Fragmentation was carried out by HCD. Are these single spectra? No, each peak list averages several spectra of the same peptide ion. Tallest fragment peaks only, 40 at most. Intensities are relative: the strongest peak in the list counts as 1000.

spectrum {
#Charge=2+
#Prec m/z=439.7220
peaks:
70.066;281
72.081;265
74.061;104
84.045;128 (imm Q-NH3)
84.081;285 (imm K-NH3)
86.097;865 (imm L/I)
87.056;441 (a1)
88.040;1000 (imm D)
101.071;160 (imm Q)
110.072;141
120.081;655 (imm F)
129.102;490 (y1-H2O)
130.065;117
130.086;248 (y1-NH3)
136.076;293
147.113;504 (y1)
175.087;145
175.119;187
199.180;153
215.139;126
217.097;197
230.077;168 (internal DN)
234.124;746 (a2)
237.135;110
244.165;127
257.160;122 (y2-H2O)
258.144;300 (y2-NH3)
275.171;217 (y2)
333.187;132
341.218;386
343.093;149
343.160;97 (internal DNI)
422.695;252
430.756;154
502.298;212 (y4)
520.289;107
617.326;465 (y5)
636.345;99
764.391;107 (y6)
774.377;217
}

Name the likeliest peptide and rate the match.
NFDNIQK (0.99)

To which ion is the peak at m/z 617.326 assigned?
Ion y5 is the peak at m/z 617.326: the last 5 residues (DNIQK), charge 1+.

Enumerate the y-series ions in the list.
y1, y2, y4, y5 and y6.

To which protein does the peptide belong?
Respiratory nitrate reductase 1 beta chain (narH, P11349), residues 160 to 166.